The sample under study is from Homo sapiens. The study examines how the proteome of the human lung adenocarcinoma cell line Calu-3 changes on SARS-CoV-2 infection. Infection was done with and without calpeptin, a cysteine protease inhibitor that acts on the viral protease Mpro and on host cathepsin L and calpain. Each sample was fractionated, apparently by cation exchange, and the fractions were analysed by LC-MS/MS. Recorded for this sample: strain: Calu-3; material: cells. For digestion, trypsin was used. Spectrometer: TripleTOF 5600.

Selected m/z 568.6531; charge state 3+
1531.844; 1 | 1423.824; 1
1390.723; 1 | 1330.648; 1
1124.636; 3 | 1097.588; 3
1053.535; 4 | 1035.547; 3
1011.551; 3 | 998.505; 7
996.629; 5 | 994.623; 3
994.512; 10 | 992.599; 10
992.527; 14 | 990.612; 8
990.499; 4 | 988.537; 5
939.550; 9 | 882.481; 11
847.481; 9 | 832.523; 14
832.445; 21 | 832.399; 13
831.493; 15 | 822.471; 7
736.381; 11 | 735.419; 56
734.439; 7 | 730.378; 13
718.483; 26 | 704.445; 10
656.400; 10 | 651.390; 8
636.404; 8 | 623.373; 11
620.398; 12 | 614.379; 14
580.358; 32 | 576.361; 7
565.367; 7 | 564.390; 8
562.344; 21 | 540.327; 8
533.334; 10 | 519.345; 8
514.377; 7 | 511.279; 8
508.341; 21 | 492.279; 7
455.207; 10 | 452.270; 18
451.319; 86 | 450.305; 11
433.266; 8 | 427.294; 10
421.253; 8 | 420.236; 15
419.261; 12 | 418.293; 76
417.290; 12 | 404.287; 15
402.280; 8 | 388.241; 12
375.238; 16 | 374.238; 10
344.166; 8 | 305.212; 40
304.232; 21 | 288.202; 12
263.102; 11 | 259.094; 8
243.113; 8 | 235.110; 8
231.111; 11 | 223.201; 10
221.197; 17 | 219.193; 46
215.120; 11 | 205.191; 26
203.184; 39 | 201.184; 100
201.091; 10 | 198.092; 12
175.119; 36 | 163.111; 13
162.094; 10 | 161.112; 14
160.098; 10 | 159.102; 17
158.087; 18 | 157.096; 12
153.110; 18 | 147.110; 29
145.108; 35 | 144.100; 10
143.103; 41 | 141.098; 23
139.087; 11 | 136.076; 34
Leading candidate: [iTRAQ8plex]-LTTDFGNAEK[iTRAQ8plex] [very high]
Elemental formula: C61[13C]14H122N18[15N]2O24 | Precursor error: +1.4 ppm | Intensity explained: 23% | Bonds covered: 8 of 9 | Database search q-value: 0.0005 | Source protein: Transferrin receptor protein 1 (TFRC, P02786) | Species: Homo sapiens | Observed mass: 1702.937 Da | Order not fixed by the main ion series: G6-N7
Marked peaks: y1 (451.319), y2 (580.358), y3 (651.390), y5 (822.471), b1 (418.293), b2 (519.345), b3 (620.398), b4 (735.419), b5 (882.481), b7 (1053.535), y2-18 (562.344), b7-18 (1035.547), whole tag (305.212)